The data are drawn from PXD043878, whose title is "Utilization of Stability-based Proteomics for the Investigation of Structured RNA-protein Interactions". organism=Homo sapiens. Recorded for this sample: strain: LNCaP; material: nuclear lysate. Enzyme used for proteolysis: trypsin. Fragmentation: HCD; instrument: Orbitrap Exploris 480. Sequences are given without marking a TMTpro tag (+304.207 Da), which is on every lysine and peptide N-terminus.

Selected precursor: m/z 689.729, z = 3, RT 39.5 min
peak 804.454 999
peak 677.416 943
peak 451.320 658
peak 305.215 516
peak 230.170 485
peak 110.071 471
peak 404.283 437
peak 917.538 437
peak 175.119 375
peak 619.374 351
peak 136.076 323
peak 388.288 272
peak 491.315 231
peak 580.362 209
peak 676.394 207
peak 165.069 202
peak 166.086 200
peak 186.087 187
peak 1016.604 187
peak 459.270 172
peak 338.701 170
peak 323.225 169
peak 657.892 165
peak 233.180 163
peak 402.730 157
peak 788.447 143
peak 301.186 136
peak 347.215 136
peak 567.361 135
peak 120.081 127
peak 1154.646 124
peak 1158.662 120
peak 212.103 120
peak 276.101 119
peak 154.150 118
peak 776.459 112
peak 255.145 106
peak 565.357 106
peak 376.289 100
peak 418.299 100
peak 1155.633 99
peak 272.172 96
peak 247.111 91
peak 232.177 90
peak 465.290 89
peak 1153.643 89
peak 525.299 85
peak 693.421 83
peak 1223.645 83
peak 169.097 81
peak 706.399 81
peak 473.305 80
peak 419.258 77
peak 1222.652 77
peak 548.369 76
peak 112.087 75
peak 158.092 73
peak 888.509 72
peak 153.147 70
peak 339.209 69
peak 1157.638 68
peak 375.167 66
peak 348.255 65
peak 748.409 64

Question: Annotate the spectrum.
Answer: 451.320 (y1 +K), 580.362 (y2 +E), 677.416 (y3 +P), 339.209 (y3²⁺), 404.283 (b1 +V), 491.315 (b2 +S), 619.374 (b3 +Q), 676.394 (b4 +G), 804.454 (b5 +Q), 917.538 (b6 +L), 1016.604 (b7 +V), 788.447 (y4-NH3), 888.509 (y5-CH4SO), 473.305 (b2-H2O), 376.289 (a1), 776.459 (a5), 158.092 (int. QG-CO), 186.087 (int. QG), 247.111 (int. VM(+15.99)), 276.101 (int. M(+15.99)Q), 375.167 (int. VM(+15.99)Q), 305.215 (tag ion)

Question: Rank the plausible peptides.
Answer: VSQGQLVVM(+15.99)QPEK
Match probability: 0.99

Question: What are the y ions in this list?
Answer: y1, y2 and y3.

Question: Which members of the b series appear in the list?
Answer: b1, b2, b3, b4, b5, b6 and b7.

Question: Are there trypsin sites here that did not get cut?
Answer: Missed cleavages: none.